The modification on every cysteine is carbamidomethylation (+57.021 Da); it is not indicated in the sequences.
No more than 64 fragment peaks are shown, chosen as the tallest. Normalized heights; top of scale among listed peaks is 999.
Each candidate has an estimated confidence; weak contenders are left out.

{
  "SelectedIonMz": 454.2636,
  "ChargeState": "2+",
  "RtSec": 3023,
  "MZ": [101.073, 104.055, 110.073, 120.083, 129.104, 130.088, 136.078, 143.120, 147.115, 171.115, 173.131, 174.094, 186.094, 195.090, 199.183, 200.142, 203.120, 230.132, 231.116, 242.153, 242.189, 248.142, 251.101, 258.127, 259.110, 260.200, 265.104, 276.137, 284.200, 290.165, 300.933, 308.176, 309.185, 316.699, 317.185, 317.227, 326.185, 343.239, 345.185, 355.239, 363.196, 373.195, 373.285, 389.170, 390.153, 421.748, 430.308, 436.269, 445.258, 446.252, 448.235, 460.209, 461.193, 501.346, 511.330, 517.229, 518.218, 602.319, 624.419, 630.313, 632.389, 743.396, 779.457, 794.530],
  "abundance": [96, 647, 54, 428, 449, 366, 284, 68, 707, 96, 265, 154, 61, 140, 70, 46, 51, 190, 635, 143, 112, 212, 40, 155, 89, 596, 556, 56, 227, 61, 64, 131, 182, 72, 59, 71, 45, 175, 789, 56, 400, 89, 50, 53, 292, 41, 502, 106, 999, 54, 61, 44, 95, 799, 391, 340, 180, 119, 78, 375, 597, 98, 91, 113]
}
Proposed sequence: QFMAGILK, secure, 99%
Mods: none | Molecular formula: C42H70N10O10S | Calculated monoisotopic mass: 906.4997 Da | Matched intensity: 63% | Bond coverage: 7 of 7 | Organism: Carnobacterium maltaromaticum | Observed mass: 906.513 Da | Residues whose order the peaks leave open: none
Peaks accounted for: 101.073 = a1+, 104.055 = Imm-M, 120.083 = Imm-F, 129.104 = y1-H2O+, 130.088 = y1-NH3+, 143.120 = int. GI-CO, 147.115 = y1+, 171.115 = int. GI, 242.153 = int. AGI, 242.189 = y2-H2O+, 248.142 = a2+, 258.127 = b2-H2O+, 259.110 = b2-NH3+, 260.200 = y2+, 276.137 = b2+, 284.200 = int. GIL, 316.699 = y6++, 355.239 = int. AGIL, 373.195 = int. MAGI, 373.285 = y3+, 389.170 = b3-H2O+, 390.153 = b3-NH3+, 430.308 = y4+, 445.258 = precursor-H2O++, 460.209 = b4-H2O+, 461.193 = b4-NH3+, 501.346 = y5+, 517.229 = b5-H2O+, 518.218 = b5-NH3+, 630.313 = b6-H2O+, 632.389 = y6+, 743.396 = b7-H2O+, 779.457 = y7+

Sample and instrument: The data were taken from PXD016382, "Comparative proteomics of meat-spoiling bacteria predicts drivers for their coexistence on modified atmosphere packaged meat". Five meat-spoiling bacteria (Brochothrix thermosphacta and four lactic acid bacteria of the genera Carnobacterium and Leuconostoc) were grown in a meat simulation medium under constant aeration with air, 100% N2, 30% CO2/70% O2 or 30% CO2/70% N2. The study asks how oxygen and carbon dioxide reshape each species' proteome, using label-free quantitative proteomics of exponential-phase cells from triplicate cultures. Sample details: material: bacterial cells; medium: meat simulation medium; time: exponential growth phase. Digestion of the proteins employed trypsin. The measurements used Q Exactive HF-X as the mass spectrometer and HCD for fragmentation.